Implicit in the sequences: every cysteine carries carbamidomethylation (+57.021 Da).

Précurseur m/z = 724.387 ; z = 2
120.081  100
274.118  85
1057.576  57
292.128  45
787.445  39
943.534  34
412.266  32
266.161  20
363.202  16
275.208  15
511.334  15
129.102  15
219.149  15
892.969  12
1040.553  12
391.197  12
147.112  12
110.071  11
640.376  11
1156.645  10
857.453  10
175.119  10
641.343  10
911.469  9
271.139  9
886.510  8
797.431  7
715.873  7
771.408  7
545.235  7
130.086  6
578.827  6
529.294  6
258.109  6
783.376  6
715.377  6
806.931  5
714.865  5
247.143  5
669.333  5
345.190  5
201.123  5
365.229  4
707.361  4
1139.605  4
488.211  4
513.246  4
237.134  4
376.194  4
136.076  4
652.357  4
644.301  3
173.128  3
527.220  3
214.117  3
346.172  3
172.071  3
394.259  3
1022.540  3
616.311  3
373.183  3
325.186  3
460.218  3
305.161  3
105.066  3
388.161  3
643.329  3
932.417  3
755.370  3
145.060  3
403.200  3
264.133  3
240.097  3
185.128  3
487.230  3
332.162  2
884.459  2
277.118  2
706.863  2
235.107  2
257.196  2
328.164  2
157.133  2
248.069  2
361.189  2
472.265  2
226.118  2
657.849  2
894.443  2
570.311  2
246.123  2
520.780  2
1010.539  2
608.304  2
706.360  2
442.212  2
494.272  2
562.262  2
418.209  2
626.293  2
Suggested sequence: GSFVNGVFEVHKK
Reliability: 0.99
Alternative assignments: none found
Molecular formula: C67H102N18O18
Intensity explained: 77%
Bond coverage: 11 of 12
From protein: Gamma-interferon-inducible protein 16 (IFI16, Q16666)
Organism: Homo sapiens
Measured neutral mass: 1446.759 Da
Stretches of unproven order: G1-S2
Labelled peaks: 120.081 -> Imm-F, 274.118 -> b3-H2O, 1057.576 -> y9, 292.128 -> b3, 787.445 -> y6, 943.534 -> y8, 412.266 -> y3, 266.161 -> int. HK, 363.202 -> a4, 275.208 -> y2, 511.334 -> y4, 129.102 -> y1-H2O, 219.149 -> int. FV-CO, 1040.553 -> y9-NH3, 391.197 -> b4, 147.112 -> y1, 110.071 -> Imm-H, 640.376 -> y5, 1156.645 -> y10, 271.139 -> int. VNG, 886.510 -> y7, 715.873 -> parent-NH3(2+), 545.235 -> b6-NH3, 130.086 -> y1-NH3, 578.827 -> y10(2+), 529.294 -> y9(2+), 715.377 -> parent-H2O(2+), 247.143 -> int. FV, 365.229 -> int. VHK, 488.211 -> b5-NH3, 513.246 -> int. FEVH, 237.134 -> int. VH, 652.357 -> y11(2+), 644.301 -> b7-NH3, 214.117 -> int. VN, 172.071 -> int. NG, 373.183 -> b4-H2O, 145.060 -> b2, 264.133 -> a3, 487.230 -> b5-H2O, 277.118 -> int. FE, 235.107 -> int. SF, 257.196 -> y2-H2O, 361.189 -> int. FVN, 570.311 -> y10-NH3(2+), 520.780 -> y9-NH3(2+), 494.272 -> int. EVHK, 562.262 -> b6, 418.209 -> int. FVNG

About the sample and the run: The sample material stems from Homo sapiens. The sample: material: high-grade serous ovarian tumour tissue; clinical group: high-grade serous ovarian cancer. Digestion enzyme: trypsin. Fragmented by HCD.